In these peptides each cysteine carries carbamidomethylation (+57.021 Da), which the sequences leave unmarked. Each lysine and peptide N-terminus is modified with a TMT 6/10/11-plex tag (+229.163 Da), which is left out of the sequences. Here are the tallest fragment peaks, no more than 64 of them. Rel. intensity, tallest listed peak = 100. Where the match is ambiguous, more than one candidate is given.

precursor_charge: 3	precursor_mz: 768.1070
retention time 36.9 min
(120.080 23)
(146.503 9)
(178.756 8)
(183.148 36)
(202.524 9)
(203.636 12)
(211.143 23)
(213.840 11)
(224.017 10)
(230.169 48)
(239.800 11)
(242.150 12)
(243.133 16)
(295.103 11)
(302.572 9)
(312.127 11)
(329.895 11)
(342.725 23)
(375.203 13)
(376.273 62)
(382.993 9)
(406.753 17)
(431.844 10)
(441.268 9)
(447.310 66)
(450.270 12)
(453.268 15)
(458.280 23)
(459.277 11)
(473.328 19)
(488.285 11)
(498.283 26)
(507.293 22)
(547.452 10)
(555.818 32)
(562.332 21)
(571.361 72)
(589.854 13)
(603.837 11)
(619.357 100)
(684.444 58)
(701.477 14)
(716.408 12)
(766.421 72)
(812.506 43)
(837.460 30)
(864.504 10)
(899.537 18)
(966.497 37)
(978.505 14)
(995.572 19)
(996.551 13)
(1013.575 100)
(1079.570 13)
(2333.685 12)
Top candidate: DIILQSNPLLEAFGN[Deamidated]AK, 99%
Calculated mass: 2301.2986 Da; Precursor error: +0.3 ppm; Matched intensity: 68%; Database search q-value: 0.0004; Precursor neutral mass: 2301.299 Da; Order not shown by the fragments: D1-I2, P8-L10
Annotation: y1 376.273; y2 447.310; y3 562.332; y4 619.357; y5 766.421; y6 837.460; y7 966.497; b2 458.280; b3 571.361; b4 684.444; b5 812.506; b6 899.537; b7 1013.575; y5-NH3^2+ 375.203; b7-H2O 995.572; b7-NH3 996.551; int PL-CO 183.148; int PL 211.143; int LQ 242.150; int LE 243.133; int PLLE 453.268; imm. F 120.080; whole tag 230.169

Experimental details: The sample material stems from Gallus gallus. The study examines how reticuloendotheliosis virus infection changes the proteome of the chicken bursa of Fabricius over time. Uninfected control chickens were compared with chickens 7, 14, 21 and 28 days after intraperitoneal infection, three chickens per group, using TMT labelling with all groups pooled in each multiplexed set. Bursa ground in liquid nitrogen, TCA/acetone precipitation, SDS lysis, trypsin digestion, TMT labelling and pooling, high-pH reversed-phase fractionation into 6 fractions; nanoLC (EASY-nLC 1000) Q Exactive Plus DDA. Sample details: strain: specific-pathogen-free chicken; material: bursa of Fabricius; fraction: 5. The enzyme used for digestion was trypsin. Data were collected with HCD fragmentation on Q Exactive Plus.